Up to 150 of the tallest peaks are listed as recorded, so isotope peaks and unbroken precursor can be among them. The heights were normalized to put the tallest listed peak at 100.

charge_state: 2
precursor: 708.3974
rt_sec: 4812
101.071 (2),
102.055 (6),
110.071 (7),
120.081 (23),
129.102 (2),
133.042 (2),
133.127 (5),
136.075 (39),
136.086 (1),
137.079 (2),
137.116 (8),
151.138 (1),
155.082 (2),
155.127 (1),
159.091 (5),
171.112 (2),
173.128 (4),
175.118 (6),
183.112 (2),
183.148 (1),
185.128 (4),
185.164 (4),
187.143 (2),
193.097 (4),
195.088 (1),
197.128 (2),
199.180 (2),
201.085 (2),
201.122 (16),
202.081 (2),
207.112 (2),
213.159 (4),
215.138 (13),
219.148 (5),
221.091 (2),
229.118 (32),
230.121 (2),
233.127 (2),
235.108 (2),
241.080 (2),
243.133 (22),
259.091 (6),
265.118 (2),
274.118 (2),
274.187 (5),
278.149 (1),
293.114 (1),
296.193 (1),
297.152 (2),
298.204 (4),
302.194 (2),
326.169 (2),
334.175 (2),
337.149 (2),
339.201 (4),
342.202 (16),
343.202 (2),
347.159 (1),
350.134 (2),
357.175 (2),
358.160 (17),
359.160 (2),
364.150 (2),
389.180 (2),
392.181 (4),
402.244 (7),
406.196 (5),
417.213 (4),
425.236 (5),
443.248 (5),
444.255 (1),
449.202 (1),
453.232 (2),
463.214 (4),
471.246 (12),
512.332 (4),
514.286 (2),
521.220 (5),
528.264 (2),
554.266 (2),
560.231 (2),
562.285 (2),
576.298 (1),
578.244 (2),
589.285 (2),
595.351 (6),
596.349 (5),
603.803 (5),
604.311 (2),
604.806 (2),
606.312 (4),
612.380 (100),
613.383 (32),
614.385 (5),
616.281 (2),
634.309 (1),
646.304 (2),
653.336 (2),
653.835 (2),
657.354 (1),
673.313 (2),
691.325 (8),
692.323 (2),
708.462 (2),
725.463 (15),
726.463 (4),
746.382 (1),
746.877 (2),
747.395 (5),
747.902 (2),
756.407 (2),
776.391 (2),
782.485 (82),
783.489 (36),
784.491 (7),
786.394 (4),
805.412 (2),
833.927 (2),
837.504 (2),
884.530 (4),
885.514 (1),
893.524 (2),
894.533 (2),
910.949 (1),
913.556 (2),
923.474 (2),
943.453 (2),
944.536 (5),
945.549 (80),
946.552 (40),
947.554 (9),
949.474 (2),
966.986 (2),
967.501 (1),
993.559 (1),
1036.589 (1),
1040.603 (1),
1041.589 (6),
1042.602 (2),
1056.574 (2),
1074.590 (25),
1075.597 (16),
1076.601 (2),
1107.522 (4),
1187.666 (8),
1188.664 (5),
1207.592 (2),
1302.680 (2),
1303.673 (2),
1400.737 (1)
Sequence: LDLEYGLPIQVR
Confidence in the match: 99%
Molecular formula: C65H106N16O19 | Monoisotopic mass: 1414.7820 Da | Explained intensity: 74%
Assigned peaks: 101.071 immonium Q, 102.055 immonium E, 136.075 immonium Y, 137.079 immonium Y iso1, 171.112 int GL, 175.118 y1, 193.097 int YG-CO, 201.122 a2, 215.138 int LE-CO, 221.091 int YG, 229.118 b2, 230.121 b2 iso1, 243.133 int LE, 265.118 int EY-CO, 274.187 y2, 293.114 int EY, 334.175 int YGL, 339.201 int PIQ, 342.202 b3, 343.202 b3 iso1, 350.134 int EYG, 358.160 int DLE, 359.160 int DLE iso1, 402.244 y3, 406.196 int LEY, 443.248 a4, 444.255 a4 iso1, 453.232 b4-H2O, 463.214 int LEYG, 471.246 b4, 521.220 int DLEY, 595.351 y5-NH3, 606.312 a5, 612.380 y5, 613.383 y5 iso1, 614.385 y5 iso2, 634.309 b5, 673.313 b6-H2O, 691.325 b6, 692.323 b6 iso1, 725.463 y6, 726.463 y6 iso1, 782.485 y7, 783.489 y7 iso1, 784.491 y7 iso2, 786.394 b7-H2O, 945.549 y8, 946.552 y8 iso1, 947.554 y8 iso2, 1056.574 y9-H2O, 1074.590 y9, 1075.597 y9 iso1, 1076.601 y9 iso2, 1187.666 y10, 1188.664 y10 iso1

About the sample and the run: The biological material was derived from Homo sapiens. Recorded for this sample: extract: whole proteome; method: triplex SILAC (light/medium/heavy), basic reversed-phase fractionation, Q Exactive; silac mix: light lenalidomide 1 uM, medium lenalidomide 10 uM, heavy DMSO; fraction: 14. The fragments were produced by HCD.